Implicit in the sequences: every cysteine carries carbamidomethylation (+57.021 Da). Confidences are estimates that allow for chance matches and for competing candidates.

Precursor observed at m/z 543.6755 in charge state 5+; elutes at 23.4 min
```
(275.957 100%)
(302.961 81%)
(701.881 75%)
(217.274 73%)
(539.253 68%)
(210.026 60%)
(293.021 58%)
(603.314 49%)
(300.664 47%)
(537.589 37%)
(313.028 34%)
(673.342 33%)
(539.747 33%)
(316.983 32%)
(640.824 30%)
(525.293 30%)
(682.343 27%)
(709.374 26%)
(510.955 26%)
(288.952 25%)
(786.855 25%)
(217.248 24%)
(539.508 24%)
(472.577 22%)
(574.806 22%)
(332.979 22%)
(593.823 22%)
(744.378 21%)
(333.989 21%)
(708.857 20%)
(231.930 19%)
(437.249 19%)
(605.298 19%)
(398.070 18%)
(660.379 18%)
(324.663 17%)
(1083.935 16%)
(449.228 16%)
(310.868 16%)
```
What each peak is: 574.806 is y10(2+); 603.314 is y11(2+) +G; 682.343 is y13(2+) +GT; 605.298 is b12(2+); 640.824 is b13(2+) +A; 673.342 is y13-H2O(2+); 708.857 is y14-H2O(2+); 744.378 is y15-H2O(2+)
Hits:
* HRGEKEAAGTTAAAGTGGATEQPPRHR: 60%
Observed mass: 2713.341 Da

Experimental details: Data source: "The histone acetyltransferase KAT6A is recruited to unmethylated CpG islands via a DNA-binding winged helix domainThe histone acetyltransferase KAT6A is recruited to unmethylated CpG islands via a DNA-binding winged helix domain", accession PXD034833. Taxon: Homo sapiens. Conditions of this sample: strain: HEK293; material: cells; extract: FLAG immunoprecipitation. Peptides were generated by digestion with trypsin. Fragmentation: HCD; instrument: Q Exactive HF.